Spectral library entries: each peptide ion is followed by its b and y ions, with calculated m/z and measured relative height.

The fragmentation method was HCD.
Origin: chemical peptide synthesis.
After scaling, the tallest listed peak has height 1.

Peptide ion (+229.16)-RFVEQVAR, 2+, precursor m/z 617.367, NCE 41
175.119 [1.00] [y1]
246.156 [0.07] [y2]
345.224 [0.05] [y3]
381.229 [0.13] [b4++]
386.271 [0.10] [b1]
445.258 [0.36] [b5++]
473.283 [0.16] [y4]
494.793 [0.12] [b6++]
602.326 [0.08] [y5]
701.394 [0.09] [y6]
761.451 [0.18] [b4]
848.462 [0.25] [y7]
889.509 [0.18] [b5]
988.578 [0.06] [b6]

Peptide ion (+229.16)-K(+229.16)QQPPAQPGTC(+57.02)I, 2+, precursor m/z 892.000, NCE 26
292.133 [0.07] [y2]
393.180 [0.03] [y3]
547.254 [1.00] [y5]
554.848 [0.04] [b6++]
587.428 [0.04] [b1]
618.877 [0.59] [b7++]
667.403 [0.02] [b8++]
675.313 [0.07] [y6]
695.914 [0.09] [b9++]
715.487 [0.05] [b2]
746.438 [0.31] [b10++]
826.453 [0.26] [b11++]
843.403 [0.02] [y8]
843.545 [0.36] [b3]
940.456 [0.29] [y9]
1108.688 [0.11] [b6]
1236.746 [0.61] [b7]

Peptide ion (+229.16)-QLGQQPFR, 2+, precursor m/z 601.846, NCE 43
175.119 [0.76] [y1]
322.187 [0.05] [y2]
358.229 [1.00] [b1]
419.240 [0.37] [y3]
471.313 [0.47] [b2]
528.334 [0.53] [b3]
547.299 [0.05] [y4]
656.393 [0.57] [b4]
675.357 [0.03] [y5]
732.379 [0.21] [y6]
784.451 [0.29] [b5]
845.463 [0.24] [y7]

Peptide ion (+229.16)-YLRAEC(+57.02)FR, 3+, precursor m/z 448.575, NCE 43
175.119 [0.71] [y1]
322.187 [0.23] [y2]
331.713 [0.26] [b3++]
367.232 [0.06] [b4++]
393.234 [1.00] [b1]
419.703 [0.05] [y6++]
431.753 [0.47] [b5++]
476.245 [0.14] [y7++]
482.218 [0.39] [y3]
506.318 [0.27] [b2]
511.768 [0.08] [b6++]
611.261 [0.21] [y4]
682.298 [0.36] [y5]

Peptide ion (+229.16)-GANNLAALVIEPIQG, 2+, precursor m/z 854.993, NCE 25
204.098 [0.36] [y2]
317.182 [0.04] [y3]
414.235 [1.00] [y4]
543.277 [0.16] [y5]
656.361 [0.05] [y6]
699.399 [0.04] [b5]
770.436 [0.11] [b6]
841.473 [0.23] [b7]
954.557 [0.33] [b8]
1053.625 [0.41] [b9]
1166.709 [0.39] [b10]
1295.752 [0.93] [b11]
1505.889 [0.05] [b13]

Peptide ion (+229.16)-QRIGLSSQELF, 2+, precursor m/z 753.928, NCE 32
166.086 [0.06] [y1]
279.170 [0.05] [y2]
358.229 [0.01] [b1]
399.263 [0.02] [b5++]
442.779 [0.02] [b6++]
486.295 [0.03] [b7++]
514.330 [0.02] [b2]
550.325 [0.14] [b8++]
614.846 [1.00] [b9++]
671.388 [0.50] [b10++]
797.519 [0.02] [b5]
884.552 [0.02] [b6]
971.584 [0.03] [b7]
1099.642 [0.06] [b8]
1149.626 [0.03] [y10]
1228.685 [0.15] [b9]

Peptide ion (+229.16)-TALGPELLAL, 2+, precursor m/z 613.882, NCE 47
132.102 [0.10] [y1]
203.139 [0.07] [y2]
331.218 [0.16] [b1]
402.255 [0.44] [b2]
515.339 [0.44] [b3]
572.361 [1.00] [b4]
669.413 [0.04] [b5]
798.456 [0.77] [b6]
911.540 [0.07] [b7]

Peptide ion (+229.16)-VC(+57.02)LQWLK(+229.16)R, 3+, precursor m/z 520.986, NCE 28
175.119 [0.62] [y1]
329.239 [0.21] [b1]
416.274 [0.12] [y4++]
480.303 [0.08] [y5++]
489.269 [0.54] [b2]
532.377 [0.04] [y2]
536.845 [0.08] [y6++]
602.353 [0.46] [b3]
616.860 [0.58] [y7++]
645.461 [0.04] [y3]
693.920 [1.00] [b7++]
730.412 [0.75] [b4]
831.540 [0.08] [y4]
916.491 [0.21] [b5]
1029.575 [0.04] [b6]
1232.714 [0.08] [y7]

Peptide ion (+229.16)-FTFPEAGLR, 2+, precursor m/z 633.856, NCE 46
175.119 [1.00] [y1]
288.203 [0.08] [y2]
345.224 [0.10] [y3]
377.239 [0.60] [b1]
416.262 [0.66] [y4]
478.286 [0.79] [b2]
545.304 [0.04] [y5]
642.357 [0.26] [y6]
722.407 [0.03] [b4]
789.425 [0.11] [y7]
851.450 [0.20] [b5]
890.473 [0.11] [y8]
922.487 [0.06] [b6]
979.509 [0.04] [b7]

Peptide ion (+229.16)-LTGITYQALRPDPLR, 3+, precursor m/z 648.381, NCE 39
175.119 [0.58] [y1]
288.203 [0.02] [y2]
343.254 [0.16] [b1]
385.256 [1.00] [y3]
444.302 [0.05] [b2]
501.323 [0.16] [b3]
597.336 [0.07] [y5]
614.407 [0.18] [b4]
673.903 [0.04] [b10++]
715.455 [0.22] [b5]
722.430 [0.02] [b11++]
779.943 [0.42] [b12++]
800.944 [0.02] [y14++]
828.470 [0.01] [b13++]
878.518 [0.07] [b6]
885.012 [0.02] [b14++]
1006.577 [0.05] [b7]
1065.616 [0.02] [y9]
1077.614 [0.04] [b8]
1329.727 [0.07] [y11]

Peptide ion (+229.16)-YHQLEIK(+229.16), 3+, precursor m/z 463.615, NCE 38
265.650 [0.23] [b2++]
329.679 [0.97] [b3++]
366.247 [0.02] [y4++]
376.276 [0.84] [y1]
386.221 [0.10] [b4++]
393.234 [0.55] [b1]
450.742 [0.08] [b5++]
489.360 [0.66] [y2]
530.292 [1.00] [b2]
618.402 [0.54] [y3]
658.351 [0.17] [b3]
731.486 [0.19] [y4]
771.435 [0.02] [b4]
900.478 [0.02] [b5]

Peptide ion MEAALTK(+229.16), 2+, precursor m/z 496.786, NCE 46
261.090 [1.00] [b2]
332.127 [0.43] [b3]
376.276 [0.92] [y1]
477.323 [0.90] [y2]
590.407 [0.27] [y3]
661.445 [0.11] [y4]
732.482 [0.07] [y5]